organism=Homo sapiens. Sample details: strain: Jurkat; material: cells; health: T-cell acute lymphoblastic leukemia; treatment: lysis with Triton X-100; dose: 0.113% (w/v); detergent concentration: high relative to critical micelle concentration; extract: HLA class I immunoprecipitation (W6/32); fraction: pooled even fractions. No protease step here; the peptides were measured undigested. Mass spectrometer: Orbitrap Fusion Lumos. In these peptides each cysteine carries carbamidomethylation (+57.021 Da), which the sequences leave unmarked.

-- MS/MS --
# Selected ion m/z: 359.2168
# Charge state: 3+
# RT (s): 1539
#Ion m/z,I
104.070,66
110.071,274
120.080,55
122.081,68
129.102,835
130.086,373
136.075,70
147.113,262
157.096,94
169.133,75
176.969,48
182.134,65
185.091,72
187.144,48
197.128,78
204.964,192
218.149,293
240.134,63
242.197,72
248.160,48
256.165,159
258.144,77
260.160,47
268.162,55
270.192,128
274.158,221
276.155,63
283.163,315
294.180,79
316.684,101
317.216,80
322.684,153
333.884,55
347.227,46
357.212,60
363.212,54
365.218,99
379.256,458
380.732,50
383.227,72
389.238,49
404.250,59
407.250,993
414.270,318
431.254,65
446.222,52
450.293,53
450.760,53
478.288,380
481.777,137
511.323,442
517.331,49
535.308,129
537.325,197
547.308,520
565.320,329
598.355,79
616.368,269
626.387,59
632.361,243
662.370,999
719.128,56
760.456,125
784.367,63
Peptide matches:
#1 ITTKDLKEK (secure)
Chemical formula: C47H86N12O16 | Calculated monoisotopic mass: 1074.6285 Da | Mass error: +0.1 ppm | Matched intensity: 23% | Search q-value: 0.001 | Protein's organism: Homo sapiens
Peaks accounted for: y1 = 147.113, y2 = 276.155, y3 = 404.250, y4 = 517.331, y5 = 632.361, y5++ = 316.684, y6 = 760.456, y6++ = 380.732, y7++ = 431.254, y8++ = 481.777, y1-H2O = 129.102, y1-NH3 = 130.086, y2-H2O = 258.144, b2-H2O = 197.128, a2 = 187.144